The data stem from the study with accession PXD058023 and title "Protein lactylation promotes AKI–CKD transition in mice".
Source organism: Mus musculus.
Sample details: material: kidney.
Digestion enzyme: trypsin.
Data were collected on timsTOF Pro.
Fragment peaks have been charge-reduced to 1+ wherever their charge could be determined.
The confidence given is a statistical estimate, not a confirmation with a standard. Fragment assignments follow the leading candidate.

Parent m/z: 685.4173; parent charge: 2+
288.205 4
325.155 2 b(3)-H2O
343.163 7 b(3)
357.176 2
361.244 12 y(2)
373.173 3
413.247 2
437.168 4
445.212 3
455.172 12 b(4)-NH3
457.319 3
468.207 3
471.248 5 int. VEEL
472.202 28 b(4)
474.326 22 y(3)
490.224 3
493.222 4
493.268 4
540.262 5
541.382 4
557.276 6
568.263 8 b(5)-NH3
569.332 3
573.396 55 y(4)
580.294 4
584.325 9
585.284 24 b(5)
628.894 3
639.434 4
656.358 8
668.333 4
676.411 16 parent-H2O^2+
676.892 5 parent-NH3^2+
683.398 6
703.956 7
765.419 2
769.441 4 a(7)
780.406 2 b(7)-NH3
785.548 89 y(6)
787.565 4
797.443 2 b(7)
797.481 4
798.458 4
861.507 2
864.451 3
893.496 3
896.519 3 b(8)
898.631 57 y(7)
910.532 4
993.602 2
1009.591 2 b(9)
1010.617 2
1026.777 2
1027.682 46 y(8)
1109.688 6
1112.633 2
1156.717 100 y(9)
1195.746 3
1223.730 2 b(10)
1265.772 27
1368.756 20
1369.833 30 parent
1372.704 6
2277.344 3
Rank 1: NVEELVIVLK(+86.04)K
Reliability: 0.80
Other possibilities: NVEELVIVLKK(+86.04) - 0.05
Protein match: Coatomer subunit beta (Copb1, Q9JIF7)
Organism: Mus musculus